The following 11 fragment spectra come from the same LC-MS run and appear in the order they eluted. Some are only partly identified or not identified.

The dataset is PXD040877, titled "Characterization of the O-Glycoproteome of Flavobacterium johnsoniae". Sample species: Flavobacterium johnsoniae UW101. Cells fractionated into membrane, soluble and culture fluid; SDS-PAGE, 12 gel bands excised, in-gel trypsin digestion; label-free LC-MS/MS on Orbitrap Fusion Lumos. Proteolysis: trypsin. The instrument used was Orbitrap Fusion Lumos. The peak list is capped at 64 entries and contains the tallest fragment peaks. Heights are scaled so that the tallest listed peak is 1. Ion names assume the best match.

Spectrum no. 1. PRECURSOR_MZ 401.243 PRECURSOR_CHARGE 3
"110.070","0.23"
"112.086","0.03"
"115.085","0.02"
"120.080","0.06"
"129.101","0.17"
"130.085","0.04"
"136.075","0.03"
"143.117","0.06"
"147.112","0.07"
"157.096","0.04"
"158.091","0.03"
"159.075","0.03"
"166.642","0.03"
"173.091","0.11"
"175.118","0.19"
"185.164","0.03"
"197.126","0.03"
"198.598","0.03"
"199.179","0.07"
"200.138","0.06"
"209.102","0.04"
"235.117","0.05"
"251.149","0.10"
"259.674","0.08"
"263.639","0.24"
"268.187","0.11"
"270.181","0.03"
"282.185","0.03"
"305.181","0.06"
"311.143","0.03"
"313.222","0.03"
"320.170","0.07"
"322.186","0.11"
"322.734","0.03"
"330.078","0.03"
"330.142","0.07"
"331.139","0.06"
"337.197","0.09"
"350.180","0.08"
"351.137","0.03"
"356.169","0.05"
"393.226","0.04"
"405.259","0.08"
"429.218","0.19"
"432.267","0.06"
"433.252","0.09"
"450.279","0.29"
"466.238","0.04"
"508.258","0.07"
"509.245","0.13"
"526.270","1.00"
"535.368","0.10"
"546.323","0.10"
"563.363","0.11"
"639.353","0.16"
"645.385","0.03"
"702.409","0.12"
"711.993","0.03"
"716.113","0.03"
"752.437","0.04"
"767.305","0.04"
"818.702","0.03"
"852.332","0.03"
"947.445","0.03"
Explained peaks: 175.118 -> y1, 429.218 -> y3, 526.270 -> y4, 263.639 -> y4 2+, 639.353 -> y5, 752.437 -> y6, 200.138 -> b2, 337.197 -> b3, 450.279 -> b4, 563.363 -> b5, 282.185 -> b5 2+, 158.091 -> y1-NH3, 311.143 -> y2-NH3, 508.258 -> y4-H2O, 509.245 -> y4-NH3, 320.170 -> b3-NH3, 432.267 -> b4-H2O, 433.252 -> b4-NH3, 535.368 -> a5, 209.102 -> int(AH), 251.149 -> int(HL), 322.186 -> int(AHL), 110.070 -> imm H, 112.086 -> imm R-NH3
Possible sequences: {"KAHLILPTH[Oxidation]R": "favoured, 75%"}

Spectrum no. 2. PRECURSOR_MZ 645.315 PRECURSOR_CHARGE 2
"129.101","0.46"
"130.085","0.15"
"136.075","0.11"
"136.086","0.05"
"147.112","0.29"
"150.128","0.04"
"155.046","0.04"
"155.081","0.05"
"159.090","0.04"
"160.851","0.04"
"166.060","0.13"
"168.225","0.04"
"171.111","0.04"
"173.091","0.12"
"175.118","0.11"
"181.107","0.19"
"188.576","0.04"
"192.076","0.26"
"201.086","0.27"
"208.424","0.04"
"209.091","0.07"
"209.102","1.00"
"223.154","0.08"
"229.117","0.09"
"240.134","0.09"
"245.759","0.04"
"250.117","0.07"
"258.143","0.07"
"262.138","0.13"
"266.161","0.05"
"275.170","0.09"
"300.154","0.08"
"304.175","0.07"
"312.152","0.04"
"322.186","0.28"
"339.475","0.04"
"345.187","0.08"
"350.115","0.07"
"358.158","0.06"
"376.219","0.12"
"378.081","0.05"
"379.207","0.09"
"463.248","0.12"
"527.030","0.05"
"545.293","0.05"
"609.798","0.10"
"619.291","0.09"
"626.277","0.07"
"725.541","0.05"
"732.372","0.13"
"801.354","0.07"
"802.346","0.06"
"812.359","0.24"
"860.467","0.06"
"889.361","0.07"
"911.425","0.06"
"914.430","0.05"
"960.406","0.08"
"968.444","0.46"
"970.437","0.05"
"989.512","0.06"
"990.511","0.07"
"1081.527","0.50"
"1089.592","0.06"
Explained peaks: 147.112 -> y1, 275.170 -> y3, 376.219 -> y4, 463.248 -> y5, 626.277 -> y6, 812.359 -> y7, 911.425 -> y8, 968.444 -> y9, 1081.527 -> y10, 609.798 -> y11 2+, 209.102 -> b2, 322.186 -> b3, 379.207 -> b4, 129.101 -> y1-H2O, 130.085 -> y1-NH3, 258.143 -> y3-NH3, 304.175 -> b3-H2O, 181.107 -> a2, 171.111 -> int(LG), 350.115 -> int(WM[Dioxidation]), 159.090 -> imm W
Possible sequences: {"AHLGVWM[Dioxidation]STGAK": "probable, 85%"}
Matched intensity: 58%
Backbone bonds with an ion: 10 of 11
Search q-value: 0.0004
Taxon: Flavobacterium johnsoniae

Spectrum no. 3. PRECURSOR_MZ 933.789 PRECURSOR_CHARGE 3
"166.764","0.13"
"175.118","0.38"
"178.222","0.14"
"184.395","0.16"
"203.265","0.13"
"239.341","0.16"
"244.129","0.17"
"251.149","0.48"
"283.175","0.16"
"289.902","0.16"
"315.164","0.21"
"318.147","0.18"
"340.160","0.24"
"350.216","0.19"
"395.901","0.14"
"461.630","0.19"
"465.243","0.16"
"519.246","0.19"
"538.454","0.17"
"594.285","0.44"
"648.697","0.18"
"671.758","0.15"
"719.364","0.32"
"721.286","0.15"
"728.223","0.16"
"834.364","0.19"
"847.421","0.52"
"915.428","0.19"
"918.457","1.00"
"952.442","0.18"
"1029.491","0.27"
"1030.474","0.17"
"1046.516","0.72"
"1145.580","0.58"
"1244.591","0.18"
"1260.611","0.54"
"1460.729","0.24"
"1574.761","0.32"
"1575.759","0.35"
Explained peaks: 175.118 -> y1, 519.246 -> y4, 719.364 -> y6, 847.421 -> y7, 918.457 -> y8, 1046.516 -> y9, 1145.580 -> y10, 1260.611 -> y11, 1460.729 -> y13, 1574.761 -> y14, 1029.491 -> y9-NH3, 283.175 -> b3-CH4SO, 244.129 -> int(DK), 315.164 -> int(NSL), 318.147 -> int(M[Oxidation]AV), 1575.759 -> y14 isotope
Possible sequences: {"KM[Oxidation]AVESYGDKVNSLDVQAQSLNTER as its M+1 isotope": "probable, 90%"}
Matched intensity: 58%
Backbone bonds with an ion: 10 of 24
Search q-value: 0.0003
Taxon: Flavobacterium johnsoniae

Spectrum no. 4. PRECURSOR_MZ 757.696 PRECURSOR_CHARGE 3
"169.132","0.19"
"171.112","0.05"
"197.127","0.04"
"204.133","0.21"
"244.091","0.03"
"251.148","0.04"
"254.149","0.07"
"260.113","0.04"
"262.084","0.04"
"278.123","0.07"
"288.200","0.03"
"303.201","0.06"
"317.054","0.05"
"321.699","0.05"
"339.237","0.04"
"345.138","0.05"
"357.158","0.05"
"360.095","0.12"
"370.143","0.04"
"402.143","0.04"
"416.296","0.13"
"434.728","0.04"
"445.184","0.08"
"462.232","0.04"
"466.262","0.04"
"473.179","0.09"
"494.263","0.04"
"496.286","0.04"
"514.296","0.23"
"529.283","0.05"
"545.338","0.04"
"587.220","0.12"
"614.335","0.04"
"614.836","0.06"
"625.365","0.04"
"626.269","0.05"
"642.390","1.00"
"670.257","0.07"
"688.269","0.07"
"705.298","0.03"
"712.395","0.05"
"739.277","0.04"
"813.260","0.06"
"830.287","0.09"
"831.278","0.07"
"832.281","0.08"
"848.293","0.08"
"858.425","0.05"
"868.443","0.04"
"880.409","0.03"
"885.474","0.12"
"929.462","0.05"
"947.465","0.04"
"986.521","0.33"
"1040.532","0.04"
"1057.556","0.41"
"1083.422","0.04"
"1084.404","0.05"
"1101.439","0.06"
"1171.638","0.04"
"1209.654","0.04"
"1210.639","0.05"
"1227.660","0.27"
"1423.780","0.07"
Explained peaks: 416.296 -> y3, 545.338 -> y4, 642.390 -> y5, 321.699 -> y5 2+, 885.474 -> y7, 986.521 -> y8, 1057.556 -> y9, 529.283 -> y9 2+, 1227.660 -> y11, 614.335 -> y11 2+, 1423.780 -> y13, 712.395 -> y13 2+, 360.095 -> b3, 473.179 -> b4, 587.220 -> b5, 688.269 -> b6, 848.293 -> b7, 1101.439 -> b10, 625.365 -> y5-NH3, 868.443 -> y7-NH3, 434.728 -> y7-NH3 2+, 1040.532 -> y9-NH3, 1209.654 -> y11-H2O, 1210.639 -> y11-NH3, 670.257 -> b6-H2O, 830.287 -> b7-H2O, 831.278 -> b7-NH3, 1083.422 -> b10-H2O, 1084.404 -> b10-NH3, 445.184 -> a4, 169.132 -> int(PV-CO), 171.112 -> int(GI), 197.127 -> int(PV), 244.091 -> int(QD), 251.148 -> int(HL), 254.149 -> int(PVG), 262.084 -> int(TC[Carbamidomethyl]), 345.138 -> int(TQD), 357.158 -> int(C[Carbamidomethyl]PV), 402.143 -> int(C[Trioxidation]HL), 496.286 -> int(PELR), 614.836 -> y11 2+ isotope, 832.281 -> b7-NH3 isotope
Possible sequences: {"AC[Trioxidation]HLNTC[Carbamidomethyl]PVGIATQDPELRK": "probable, 85%"}
Matched intensity: 78%
Backbone bonds with an ion: 13 of 19
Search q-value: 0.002
Taxon: Flavobacterium johnsoniae

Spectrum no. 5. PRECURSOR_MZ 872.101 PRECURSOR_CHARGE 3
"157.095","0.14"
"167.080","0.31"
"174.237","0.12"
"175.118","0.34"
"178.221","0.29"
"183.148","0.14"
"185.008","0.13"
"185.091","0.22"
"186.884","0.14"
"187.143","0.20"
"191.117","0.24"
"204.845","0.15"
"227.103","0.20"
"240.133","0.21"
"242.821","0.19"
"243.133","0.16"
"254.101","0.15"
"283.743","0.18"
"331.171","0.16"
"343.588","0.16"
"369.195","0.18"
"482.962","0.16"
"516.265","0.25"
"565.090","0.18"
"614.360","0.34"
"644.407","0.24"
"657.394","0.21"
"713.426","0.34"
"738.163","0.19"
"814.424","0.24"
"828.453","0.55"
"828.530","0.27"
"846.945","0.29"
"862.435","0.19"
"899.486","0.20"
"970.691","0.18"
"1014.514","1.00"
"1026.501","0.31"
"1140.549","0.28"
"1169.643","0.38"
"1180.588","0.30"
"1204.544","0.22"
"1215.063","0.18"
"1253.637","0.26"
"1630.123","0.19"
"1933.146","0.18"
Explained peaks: 175.118 -> y1, 369.195 -> y3, 516.265 -> y4, 814.424 -> y7, 1204.544 -> y10, 614.360 -> b6, 713.426 -> b7, 828.453 -> b8, 899.486 -> b9, 1014.514 -> b10, 1026.501 -> y9-CH4SO, 1140.549 -> y10-CH4SO, 1253.637 -> y11-CH4SO, 1180.588 -> b12-H2O
Possible sequences: {"RATITAVDADPSVLNEM[Oxidation]VQAFHGR": "probable, 90%"}
Matched intensity: 43%
Backbone bonds with an ion: 10 of 23
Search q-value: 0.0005
Taxon: Flavobacterium johnsoniae
Peptide ends: one end was not made by the enzyme

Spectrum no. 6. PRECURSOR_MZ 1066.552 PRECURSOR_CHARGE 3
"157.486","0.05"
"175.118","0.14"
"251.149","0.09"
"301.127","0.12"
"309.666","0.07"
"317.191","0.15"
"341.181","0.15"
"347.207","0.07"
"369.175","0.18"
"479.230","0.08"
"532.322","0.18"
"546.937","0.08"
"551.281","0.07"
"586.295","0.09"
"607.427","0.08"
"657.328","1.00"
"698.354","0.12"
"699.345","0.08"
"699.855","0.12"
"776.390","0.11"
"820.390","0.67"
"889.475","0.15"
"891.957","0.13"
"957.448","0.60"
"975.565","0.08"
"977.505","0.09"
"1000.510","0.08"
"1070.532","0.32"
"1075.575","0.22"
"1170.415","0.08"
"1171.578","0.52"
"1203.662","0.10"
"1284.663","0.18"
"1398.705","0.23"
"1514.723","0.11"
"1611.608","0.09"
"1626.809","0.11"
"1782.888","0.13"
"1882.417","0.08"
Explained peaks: 175.118 -> y1, 317.191 -> y3, 657.328 -> y6, 820.390 -> y7, 957.448 -> y8, 479.230 -> y8 2+, 1070.532 -> y9, 1171.578 -> y10, 586.295 -> y10 2+, 1284.663 -> y11, 1398.705 -> y12, 699.855 -> y12 2+, 1626.809 -> y14, 1782.888 -> y16, 891.957 -> y16 2+, 347.207 -> b3, 532.322 -> b5, 776.390 -> b7, 889.475 -> b8, 1075.575 -> b10, 1203.662 -> b11, 251.149 -> int(LH), 301.127 -> int(HY), 341.181 -> int(KPN[Deamidated]), 369.175 -> int(PN[Deamidated]GV)
Possible sequences: {"KAFGKDEISVKPN[Deamidated]GVLDNLTLHYPNEAAR": "probable, 90%"}
Matched intensity: 83%
Backbone bonds with an ion: 17 of 28
Taxon: Flavobacterium johnsoniae

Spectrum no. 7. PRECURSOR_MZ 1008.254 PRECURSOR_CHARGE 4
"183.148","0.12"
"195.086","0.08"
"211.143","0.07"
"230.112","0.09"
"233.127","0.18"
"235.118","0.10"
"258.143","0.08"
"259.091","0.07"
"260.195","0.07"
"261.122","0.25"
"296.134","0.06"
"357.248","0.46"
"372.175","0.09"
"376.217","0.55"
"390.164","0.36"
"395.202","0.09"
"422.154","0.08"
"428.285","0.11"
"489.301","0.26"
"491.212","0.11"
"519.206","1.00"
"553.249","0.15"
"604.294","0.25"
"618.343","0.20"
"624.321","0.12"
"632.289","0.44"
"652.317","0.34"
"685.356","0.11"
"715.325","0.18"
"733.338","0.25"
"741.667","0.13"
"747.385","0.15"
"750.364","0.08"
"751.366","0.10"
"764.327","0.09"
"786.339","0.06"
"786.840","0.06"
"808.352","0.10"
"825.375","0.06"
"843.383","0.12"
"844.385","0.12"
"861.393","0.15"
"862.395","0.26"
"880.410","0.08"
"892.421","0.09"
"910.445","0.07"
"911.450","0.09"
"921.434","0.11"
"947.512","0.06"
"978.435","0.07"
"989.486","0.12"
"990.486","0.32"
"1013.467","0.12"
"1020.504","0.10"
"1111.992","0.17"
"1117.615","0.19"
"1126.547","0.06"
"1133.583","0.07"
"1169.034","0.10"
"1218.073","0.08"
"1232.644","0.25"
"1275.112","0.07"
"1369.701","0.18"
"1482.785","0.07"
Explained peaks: 260.195 -> y2, 357.248 -> y3, 428.285 -> y4, 947.512 -> y8, 1117.615 -> y10, 1232.644 -> y11, 1369.701 -> y12, 685.356 -> y12 2+, 1482.785 -> y13, 553.249 -> b5, 652.317 -> b6, 978.435 -> b9, 825.375 -> b15 2+, 1111.992 -> b21 2+, 741.667 -> b21 3+, 1218.073 -> b23 2+, 624.321 -> a6, 296.134 -> int(THG), 372.175 -> int(HPH), 395.202 -> int(THGV)
Possible sequences: {"WATHGVPNDVNSHPHLSNSGDLVIIHN[Deamidated]GIIENYAPLK": "probable, 90%"}
Matched intensity: 28%
Backbone bonds with an ion: 14 of 36
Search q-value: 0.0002
Taxon: Flavobacterium johnsoniae

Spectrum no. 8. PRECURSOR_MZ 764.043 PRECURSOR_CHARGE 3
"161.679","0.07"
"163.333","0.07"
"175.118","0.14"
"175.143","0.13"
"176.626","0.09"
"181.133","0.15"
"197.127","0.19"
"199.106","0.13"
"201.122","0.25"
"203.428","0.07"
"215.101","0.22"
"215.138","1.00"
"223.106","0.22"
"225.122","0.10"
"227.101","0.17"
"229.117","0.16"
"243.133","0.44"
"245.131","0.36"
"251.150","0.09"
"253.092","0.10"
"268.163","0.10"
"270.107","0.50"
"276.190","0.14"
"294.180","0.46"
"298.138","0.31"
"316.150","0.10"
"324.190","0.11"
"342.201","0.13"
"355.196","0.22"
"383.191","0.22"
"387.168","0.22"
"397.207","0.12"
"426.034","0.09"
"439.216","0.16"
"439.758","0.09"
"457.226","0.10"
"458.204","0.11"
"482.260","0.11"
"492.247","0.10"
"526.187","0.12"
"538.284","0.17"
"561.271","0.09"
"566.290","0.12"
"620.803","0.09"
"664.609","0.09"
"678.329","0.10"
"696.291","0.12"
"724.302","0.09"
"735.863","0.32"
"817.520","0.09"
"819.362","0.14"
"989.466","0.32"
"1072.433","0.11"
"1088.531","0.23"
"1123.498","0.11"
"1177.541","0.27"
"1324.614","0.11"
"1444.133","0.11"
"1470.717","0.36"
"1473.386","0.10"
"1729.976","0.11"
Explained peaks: 294.180 -> y2, 819.362 -> y7, 989.466 -> y9, 1088.531 -> y10, 1470.717 -> y14, 735.863 -> y14 2+, 243.133 -> b2, 342.201 -> b3, 457.226 -> b4, 678.329 -> y13-H2O 2+, 225.122 -> b2-H2O, 324.190 -> b3-H2O, 439.216 -> b4-H2O, 215.138 -> a2, 270.107 -> int(PGD), 298.138 -> int(DIS-H2O), 316.150 -> int(DIS), 383.191 -> int(PGDI), 482.260 -> int(PGDIV)
Possible sequences: {"EIVDISYPGDIVGLHDTGN[Deamidated]FK": "favoured, 70%"}

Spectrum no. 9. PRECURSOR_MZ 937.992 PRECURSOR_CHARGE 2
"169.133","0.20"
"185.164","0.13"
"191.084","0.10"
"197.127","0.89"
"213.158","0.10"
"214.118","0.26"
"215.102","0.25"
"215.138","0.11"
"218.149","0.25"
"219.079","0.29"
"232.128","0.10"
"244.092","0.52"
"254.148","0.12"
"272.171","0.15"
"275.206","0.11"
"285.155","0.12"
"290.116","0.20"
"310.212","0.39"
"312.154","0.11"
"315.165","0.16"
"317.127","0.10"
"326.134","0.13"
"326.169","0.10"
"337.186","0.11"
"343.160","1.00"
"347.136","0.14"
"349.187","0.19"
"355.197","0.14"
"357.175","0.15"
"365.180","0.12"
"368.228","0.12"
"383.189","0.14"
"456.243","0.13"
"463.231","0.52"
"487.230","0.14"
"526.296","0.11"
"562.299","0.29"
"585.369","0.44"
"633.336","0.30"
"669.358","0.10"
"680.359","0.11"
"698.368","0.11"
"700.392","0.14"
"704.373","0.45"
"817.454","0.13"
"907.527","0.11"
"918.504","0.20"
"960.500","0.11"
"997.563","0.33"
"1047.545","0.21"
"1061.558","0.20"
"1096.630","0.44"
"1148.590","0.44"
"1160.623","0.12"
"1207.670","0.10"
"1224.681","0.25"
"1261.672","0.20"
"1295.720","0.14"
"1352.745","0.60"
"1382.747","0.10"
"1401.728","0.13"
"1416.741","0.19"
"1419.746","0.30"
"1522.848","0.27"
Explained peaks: 218.149 -> y2, 349.187 -> y3, 463.231 -> y4, 562.299 -> y5, 633.336 -> y6, 704.373 -> y7, 817.454 -> y8, 918.504 -> y9, 1047.545 -> y10, 1148.590 -> y11, 1261.672 -> y12, 1419.746 -> y14, 215.102 -> b2, 343.160 -> b3, 456.243 -> b4, 1401.728 -> y14-H2O, 326.134 -> b3-NH3, 315.165 -> a3, 285.155 -> int(AVN), 317.127 -> int(NMA), 357.175 -> int(N[Deamidated]QI)
Possible sequences: {"VN[Deamidated]QIGTLTETIAAVNMAK": "probable, 85%", "VNQ[Deamidated]IGTLTETIAAVNMAK": "outside chance, 15%"}
Matched intensity: 39%
Backbone bonds with an ion: 14 of 17
Taxon: Flavobacterium johnsoniae

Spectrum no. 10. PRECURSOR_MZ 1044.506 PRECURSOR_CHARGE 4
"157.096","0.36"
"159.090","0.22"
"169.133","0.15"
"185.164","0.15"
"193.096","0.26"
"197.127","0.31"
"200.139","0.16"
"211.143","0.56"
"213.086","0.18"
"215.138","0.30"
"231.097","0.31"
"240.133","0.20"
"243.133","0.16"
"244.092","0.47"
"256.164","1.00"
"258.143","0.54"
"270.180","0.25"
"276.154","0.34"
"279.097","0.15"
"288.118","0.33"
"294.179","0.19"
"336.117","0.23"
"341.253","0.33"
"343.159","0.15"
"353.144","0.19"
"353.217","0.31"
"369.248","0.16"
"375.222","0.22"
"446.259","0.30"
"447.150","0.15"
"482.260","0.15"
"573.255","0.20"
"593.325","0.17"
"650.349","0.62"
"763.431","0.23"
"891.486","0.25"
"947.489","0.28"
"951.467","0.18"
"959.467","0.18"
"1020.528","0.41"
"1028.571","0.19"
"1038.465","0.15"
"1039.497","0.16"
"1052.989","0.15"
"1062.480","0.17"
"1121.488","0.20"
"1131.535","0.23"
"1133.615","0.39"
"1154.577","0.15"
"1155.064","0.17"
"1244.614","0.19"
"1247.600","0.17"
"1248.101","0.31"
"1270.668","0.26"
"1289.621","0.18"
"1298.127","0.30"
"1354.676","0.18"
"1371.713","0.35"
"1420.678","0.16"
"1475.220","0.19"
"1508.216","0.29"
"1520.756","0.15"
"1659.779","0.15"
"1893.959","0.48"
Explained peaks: 276.154 -> y2, 375.222 -> y3, 446.259 -> y4, 593.325 -> y5, 650.349 -> y6, 763.431 -> y7, 891.486 -> y8, 1020.528 -> y9, 1133.615 -> y10, 1270.668 -> y11, 1371.713 -> y12, 1893.959 -> y16, 947.489 -> y16 2+, 1154.577 -> y19 2+, 1247.600 -> y20 2+, 1298.127 -> y21 2+, 1354.676 -> y22 2+, 157.096 -> b2, 256.164 -> b3, 369.248 -> b4, 258.143 -> y2-H2O, 1289.621 -> y21-NH3 2+, 341.253 -> a4, 197.127 -> int(LT-H2O), 213.086 -> int(TE-H2O), 215.138 -> int(LT), 231.097 -> int(TE), 243.133 -> int(LE), 244.092 -> int(DQ), 270.180 -> int(GVL), 279.097 -> int(YD), 288.118 -> int(TEG), 336.117 -> int(GYD), 343.159 -> int(DQV), 159.090 -> imm W, 1248.101 -> y20 2+ isotope
Possible sequences: {"VGVLTEGYDQVGTM[Oxidation]ITWYNHPYYVTHLEQLGFAVEK as its M+1 isotope": "secure, 98%"}
Matched intensity: 66%
Backbone bonds with an ion: 19 of 35
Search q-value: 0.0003
Taxon: Flavobacterium johnsoniae

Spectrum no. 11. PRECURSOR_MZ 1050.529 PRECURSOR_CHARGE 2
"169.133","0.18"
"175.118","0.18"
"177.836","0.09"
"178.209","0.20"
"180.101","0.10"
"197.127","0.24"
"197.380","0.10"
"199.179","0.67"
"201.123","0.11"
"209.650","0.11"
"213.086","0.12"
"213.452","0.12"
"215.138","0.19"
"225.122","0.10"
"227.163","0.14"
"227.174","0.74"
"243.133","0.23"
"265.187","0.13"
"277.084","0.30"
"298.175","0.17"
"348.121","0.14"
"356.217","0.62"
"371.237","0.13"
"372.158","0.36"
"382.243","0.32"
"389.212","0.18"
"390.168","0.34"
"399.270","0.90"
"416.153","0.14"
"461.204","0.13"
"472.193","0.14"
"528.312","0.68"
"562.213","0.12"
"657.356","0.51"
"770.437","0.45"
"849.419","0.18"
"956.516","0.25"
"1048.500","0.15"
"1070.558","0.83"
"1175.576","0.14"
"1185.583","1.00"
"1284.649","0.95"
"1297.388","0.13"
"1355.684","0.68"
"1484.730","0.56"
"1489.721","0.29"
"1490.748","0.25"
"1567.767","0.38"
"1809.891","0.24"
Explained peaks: 399.270 -> y3, 528.312 -> y4, 657.356 -> y5, 770.437 -> y6, 956.516 -> y7, 1070.558 -> y8, 1185.583 -> y9, 1284.649 -> y10, 1355.684 -> y11, 1484.730 -> y12, 227.174 -> b2, 356.217 -> b3, 382.243 -> y3-NH3, 1567.767 -> y13-CH4SO, 1809.891 -> y15-CH4SO, 199.179 -> a2, 169.133 -> int(PV-CO), 197.127 -> int(PV), 215.138 -> int(IE-CO), 225.122 -> int(IE-H2O), 243.133 -> int(IE), 277.084 -> int(M[Oxidation]E), 348.121 -> int(M[Oxidation]EA), 372.158 -> int(ELM[Oxidation]-H2O), 390.168 -> int(ELM[Oxidation]), 416.153 -> int(DNW), 461.204 -> int(LM[Oxidation]EA)
Possible sequences: {"IIELM[Oxidation]EAVDNWIEEPVR[Dimethyl]": "outside chance, 35%"}